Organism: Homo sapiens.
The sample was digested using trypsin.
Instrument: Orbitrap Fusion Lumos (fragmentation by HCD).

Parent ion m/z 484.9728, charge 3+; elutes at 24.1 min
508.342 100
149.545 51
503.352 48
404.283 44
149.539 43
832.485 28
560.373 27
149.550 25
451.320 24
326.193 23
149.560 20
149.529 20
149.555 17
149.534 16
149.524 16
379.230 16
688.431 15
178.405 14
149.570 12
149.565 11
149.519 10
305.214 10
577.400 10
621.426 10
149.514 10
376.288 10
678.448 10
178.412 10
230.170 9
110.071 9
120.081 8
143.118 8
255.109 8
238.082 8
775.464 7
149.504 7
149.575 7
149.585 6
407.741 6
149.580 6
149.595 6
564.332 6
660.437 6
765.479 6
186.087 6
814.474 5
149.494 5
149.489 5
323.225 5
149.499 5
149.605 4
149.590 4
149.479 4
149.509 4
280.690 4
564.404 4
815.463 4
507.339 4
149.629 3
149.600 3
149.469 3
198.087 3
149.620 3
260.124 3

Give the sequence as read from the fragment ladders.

Precursor m/z = 484.9728, charge = 3+, neutral mass = 1451.897 Da.

y ladder (C-terminus first), start = water + proton (19.018):
y1 451.320: +432.302 = K(+304.21)
y2 508.342: +57.022 = G
y3 621.426: +113.084 = L/I
y4 678.448: +57.022 = G
y5 765.479: +87.031 = S
Step from the last y ion to MH+: 687.42 = an open gap

From the N-terminus, the b series, with one proton (1.007) as its origin:
b1 404.283: +403.276 = V with the terminal +304.21
b2 503.352: +99.069 = V
b3 560.373: +57.021 = G
b4 688.431: +128.058 = Q
b5 775.464: +87.033 = S
b6 832.485: +57.021 = G
From the last b ion to the whole peptide (MH+, less water): 602.41 = an open gap

Peptide matched to the spectrum: [TMTpro]-VVGQSGLGK[TMTpro], computed mass 1451.896 Da. Note that the steps do not separate L from I.

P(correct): 99%
Peak labels:
508.342 → y2
503.352 → b2
404.283 → b1
832.485 → b6
560.373 → b3
451.320 → y1
688.431 → b4
305.214 → cleaved tag
621.426 → y3
376.288 → a1
678.448 → y4
775.464 → b5
660.437 → y4-H2O
765.479 → y5
814.474 → b6-H2O
815.463 → b6-NH3